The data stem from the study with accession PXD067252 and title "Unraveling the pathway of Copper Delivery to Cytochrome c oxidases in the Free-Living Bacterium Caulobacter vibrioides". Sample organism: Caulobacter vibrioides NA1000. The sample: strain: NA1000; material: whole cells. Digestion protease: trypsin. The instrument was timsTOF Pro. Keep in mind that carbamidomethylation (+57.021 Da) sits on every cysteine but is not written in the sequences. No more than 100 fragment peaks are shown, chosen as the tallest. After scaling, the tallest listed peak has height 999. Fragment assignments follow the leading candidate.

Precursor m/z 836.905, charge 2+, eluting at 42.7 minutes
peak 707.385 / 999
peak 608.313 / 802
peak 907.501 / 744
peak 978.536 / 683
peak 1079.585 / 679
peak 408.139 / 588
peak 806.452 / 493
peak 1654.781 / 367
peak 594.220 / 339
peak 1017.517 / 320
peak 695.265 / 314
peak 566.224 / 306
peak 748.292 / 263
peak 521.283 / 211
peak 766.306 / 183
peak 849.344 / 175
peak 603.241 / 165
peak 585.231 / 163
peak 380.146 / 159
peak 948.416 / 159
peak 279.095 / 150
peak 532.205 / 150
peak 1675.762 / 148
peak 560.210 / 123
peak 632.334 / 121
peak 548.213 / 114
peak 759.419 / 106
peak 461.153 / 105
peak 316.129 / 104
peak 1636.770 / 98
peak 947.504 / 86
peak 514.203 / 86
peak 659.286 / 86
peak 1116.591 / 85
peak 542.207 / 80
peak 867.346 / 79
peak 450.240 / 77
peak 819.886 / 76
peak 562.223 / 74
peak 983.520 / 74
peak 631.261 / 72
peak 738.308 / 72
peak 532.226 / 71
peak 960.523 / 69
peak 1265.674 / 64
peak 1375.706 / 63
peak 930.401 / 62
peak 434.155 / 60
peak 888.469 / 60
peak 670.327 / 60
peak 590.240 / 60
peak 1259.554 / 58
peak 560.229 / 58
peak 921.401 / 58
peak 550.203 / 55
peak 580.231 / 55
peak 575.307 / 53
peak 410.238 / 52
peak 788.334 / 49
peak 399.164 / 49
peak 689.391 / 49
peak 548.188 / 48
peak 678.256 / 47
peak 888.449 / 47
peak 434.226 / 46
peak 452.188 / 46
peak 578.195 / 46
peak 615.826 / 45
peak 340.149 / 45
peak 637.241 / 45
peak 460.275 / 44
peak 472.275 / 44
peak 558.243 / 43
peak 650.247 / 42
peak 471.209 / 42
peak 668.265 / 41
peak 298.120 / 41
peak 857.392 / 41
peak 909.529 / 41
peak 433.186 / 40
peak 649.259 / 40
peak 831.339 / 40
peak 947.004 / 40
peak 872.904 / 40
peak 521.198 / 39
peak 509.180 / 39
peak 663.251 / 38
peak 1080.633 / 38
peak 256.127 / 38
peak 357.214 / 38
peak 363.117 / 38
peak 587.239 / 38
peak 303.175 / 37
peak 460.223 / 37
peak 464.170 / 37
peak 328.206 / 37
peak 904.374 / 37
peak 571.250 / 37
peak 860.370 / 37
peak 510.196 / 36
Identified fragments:
| m/z | ion |
|---|---|
| 303.175 | y2 |
| 450.240 | y3 |
| 521.283 | y4 |
| 608.313 | y5 |
| 707.385 | y6 |
| 806.452 | y7 |
| 907.501 | y8 |
| 978.536 | y9 |
| 1079.585 | y10 |
| 1265.674 | y11 |
| 279.095 | b2 |
| 408.139 | b3 |
| 594.220 | b4 |
| 695.265 | b5 |
| 766.306 | b6 |
| 867.346 | b7 |
| 960.523 | y9-H2O |
| 748.292 | b6-H2O |
| 849.344 | b7-H2O |
| 948.416 | b8-H2O |
| 380.146 | a3 |
| 566.224 | a4 |
| 738.308 | a6 |
| 298.120 | internal EW-H2O |
| 316.129 | internal EW |
| 357.214 | internal VVSA |
| 532.205 | internal DEWT |
Assignment: YDEWTATVVSAFQR
Match probability: 0.99
PTMs: none
Elemental formula: C76H109N19O24
Theoretical neutral mass: 1671.7893 Da
Explained intensity: 61%
From protein: N-acetylmuramoyl-L-alanine amidase (CCNA_02650, A0A0H3CAA9)
Location: 201-214
Organism: Caulobacter vibrioides
Measured neutral mass: 1671.795 Da
Order taken from the database: Y1-D2, Q13-R14
Another precursor seems to contribute: VSDEEVQEALDELAK [z=2] - y4 460.275, y5 575.307, b6 659.286, y7 759.419, y8 888.469